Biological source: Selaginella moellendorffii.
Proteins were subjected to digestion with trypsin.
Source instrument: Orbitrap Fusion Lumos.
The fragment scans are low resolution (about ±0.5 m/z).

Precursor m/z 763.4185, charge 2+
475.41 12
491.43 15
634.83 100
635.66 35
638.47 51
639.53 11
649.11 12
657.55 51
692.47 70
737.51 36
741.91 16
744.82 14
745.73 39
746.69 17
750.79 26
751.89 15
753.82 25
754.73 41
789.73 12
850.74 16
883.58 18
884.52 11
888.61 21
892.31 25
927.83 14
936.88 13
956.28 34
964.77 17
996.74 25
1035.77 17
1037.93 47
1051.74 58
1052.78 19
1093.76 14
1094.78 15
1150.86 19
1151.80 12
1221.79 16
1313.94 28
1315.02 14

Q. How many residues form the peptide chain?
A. Residue count: 14.

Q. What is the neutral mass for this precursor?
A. 1524.822 Da; that is (m/z − 1.00728) times 2.

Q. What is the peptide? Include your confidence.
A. LVYVSNLVFGEASK [very high]

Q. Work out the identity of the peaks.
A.
| m/z | ion |
|---|---|
| 475.41 | b(4) |
| 491.43 | y(5) |
| 638.47 | y(6) |
| 639.53 | y(6) isotope |
| 657.55 | y(12)^2 |
| 737.51 | y(7) |
| 754.73 | precursor-18^2 |
| 789.73 | b(7) |
| 850.74 | y(8) |
| 888.61 | b(8) |
| 964.77 | y(9) |
| 1035.77 | b(9) |
| 1051.74 | y(10) |
| 1052.78 | y(10) isotope |
| 1150.86 | y(11) |
| 1151.80 | y(11) isotope |
| 1221.79 | b(11) |
| 1313.94 | y(12) |
| 1315.02 | y(12) isotope |